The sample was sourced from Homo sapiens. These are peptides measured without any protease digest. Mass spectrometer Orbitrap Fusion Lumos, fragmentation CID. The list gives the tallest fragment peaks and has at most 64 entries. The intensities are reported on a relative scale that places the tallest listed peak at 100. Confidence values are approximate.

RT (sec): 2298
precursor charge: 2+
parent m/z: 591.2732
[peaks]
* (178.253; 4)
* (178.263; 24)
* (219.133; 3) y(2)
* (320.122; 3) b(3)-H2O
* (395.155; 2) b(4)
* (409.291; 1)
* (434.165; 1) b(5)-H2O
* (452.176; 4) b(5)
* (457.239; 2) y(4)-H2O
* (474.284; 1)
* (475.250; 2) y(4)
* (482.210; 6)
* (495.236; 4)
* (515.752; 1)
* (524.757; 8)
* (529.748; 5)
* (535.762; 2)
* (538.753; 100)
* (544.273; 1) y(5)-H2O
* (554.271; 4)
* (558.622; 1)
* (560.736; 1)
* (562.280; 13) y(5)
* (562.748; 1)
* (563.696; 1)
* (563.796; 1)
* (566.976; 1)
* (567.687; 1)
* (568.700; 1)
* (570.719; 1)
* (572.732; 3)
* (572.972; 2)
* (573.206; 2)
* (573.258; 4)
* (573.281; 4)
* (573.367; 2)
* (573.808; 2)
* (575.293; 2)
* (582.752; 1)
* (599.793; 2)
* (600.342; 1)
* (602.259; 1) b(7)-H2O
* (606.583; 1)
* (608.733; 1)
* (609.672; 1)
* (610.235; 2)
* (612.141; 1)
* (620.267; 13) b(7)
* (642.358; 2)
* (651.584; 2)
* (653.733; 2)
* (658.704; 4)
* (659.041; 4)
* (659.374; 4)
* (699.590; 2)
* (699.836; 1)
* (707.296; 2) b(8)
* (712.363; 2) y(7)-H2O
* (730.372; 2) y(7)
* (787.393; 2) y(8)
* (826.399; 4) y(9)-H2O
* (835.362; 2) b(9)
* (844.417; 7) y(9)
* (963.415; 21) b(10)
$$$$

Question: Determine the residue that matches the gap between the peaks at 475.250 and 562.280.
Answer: A difference of 87.030 is observed; it matches serine (S), residue mass 87.032.

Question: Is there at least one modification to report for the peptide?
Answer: No, nothing to report.

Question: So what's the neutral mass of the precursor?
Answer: 1180.532 Da, found by subtracting 1.00728 from the m/z and multiplying the difference by 2.

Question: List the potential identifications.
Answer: SSYGGPASQQLS, 99%

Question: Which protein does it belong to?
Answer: Heterogeneous nuclear ribonucleoprotein H (HNRNPH1, P31943), residues 406 to 417; the same sequence is also encoded elsewhere (other genes: 1).